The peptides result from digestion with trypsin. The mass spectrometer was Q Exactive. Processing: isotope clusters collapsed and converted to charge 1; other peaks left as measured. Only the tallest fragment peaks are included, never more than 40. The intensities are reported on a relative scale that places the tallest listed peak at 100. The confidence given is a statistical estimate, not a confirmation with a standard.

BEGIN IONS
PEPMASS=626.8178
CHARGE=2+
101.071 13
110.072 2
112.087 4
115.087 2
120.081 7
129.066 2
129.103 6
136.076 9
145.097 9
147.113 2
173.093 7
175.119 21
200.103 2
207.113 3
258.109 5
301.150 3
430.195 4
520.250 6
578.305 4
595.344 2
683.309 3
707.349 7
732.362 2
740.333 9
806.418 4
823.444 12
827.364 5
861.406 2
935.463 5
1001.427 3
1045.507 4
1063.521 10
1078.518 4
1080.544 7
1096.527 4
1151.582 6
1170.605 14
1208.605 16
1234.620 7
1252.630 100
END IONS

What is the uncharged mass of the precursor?
1251.621 Da, the result of (m/z minus 1.00728) times 2.

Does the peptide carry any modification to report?
None.

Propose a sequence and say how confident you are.
TAQEVETYRR 0.99

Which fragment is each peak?
1252.630,parent
175.119,y1
101.071,immonium Q
823.444,y6
1063.521,y8-NH3
145.097,a2
136.076,immonium Y
707.349,y5-NH3
1080.544,y8
173.093,b2
1151.582,y9
935.463,y7-NH3
806.418,y6-NH3
578.305,y4-NH3
112.087,immonium R-NH3
1078.518,b9
430.195,b4
301.150,b3

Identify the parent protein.
Probable ATP-dependent RNA helicase DDX5 (DDX5, P17844), residues 69 to 78.

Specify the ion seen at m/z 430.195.
The peak at m/z 430.195 comes from b4, that is, the first 4 residues (TAQE), charge 1+.

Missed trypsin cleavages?
The sequence shows 1: after R9.

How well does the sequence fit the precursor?
Error in ppm: +0.2 (calculated m/z 626.8177).